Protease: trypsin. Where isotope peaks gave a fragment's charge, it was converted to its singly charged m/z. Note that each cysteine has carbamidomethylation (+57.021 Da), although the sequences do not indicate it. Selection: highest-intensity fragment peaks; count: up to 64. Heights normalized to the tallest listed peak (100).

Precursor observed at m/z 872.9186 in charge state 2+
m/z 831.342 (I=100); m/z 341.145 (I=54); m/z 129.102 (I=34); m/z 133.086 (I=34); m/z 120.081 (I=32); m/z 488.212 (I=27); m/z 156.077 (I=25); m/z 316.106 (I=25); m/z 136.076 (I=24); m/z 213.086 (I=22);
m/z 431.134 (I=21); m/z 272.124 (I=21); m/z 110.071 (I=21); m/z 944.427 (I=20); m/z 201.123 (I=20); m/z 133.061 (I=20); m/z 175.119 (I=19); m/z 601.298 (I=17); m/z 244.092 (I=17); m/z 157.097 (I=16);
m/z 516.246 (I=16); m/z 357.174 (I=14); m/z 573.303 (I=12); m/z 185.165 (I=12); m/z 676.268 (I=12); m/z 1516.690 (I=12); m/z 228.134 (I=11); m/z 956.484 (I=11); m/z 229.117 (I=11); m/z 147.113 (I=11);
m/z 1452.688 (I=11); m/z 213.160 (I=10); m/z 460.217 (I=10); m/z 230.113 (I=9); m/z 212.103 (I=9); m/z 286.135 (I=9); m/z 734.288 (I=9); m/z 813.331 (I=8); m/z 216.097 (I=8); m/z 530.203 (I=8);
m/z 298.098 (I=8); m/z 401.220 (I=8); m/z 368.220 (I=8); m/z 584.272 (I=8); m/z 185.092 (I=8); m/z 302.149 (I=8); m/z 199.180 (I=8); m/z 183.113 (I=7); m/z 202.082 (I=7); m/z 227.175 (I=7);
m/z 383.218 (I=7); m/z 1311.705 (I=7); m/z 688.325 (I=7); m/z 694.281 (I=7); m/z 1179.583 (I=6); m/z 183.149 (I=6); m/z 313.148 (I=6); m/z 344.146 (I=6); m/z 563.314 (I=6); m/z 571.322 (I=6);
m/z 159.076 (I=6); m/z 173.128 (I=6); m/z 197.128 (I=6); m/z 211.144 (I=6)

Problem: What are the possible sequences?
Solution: LSPDQFIIPGFVDCH
Confidence: firm

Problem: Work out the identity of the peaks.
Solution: y1 at 156.08 | y2 at 316.11 | y3 at 431.13 | y4 at 530.20 | y6 at 734.29 | y7 at 831.34 | y8 at 944.43 | b2 at 201.12 | b6 at 688.33 | y2-H2O at 298.10 | y7-H2O at 813.33 | b2-H2O at 183.11 | a2 at 173.13 | internal PGF at 302.15 | internal PDQ at 341.15 | internal PGFV at 401.22 | internal PDQF at 488.21 | internal PGFVD at 516.25 | internal PDQFI at 601.30 | immonium H at 110.07 | immonium F at 120.08

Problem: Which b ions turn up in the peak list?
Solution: b2 and b6.

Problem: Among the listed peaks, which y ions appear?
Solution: y1, y2, y3, y4, y6, y7 and y8.

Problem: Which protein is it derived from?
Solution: SFRICE_010761 (SFRICE_010761, A0A2H1WSR3, Spodoptera frugiperda), residues 1850 to 1864; number of other genes with the same peptide: 1.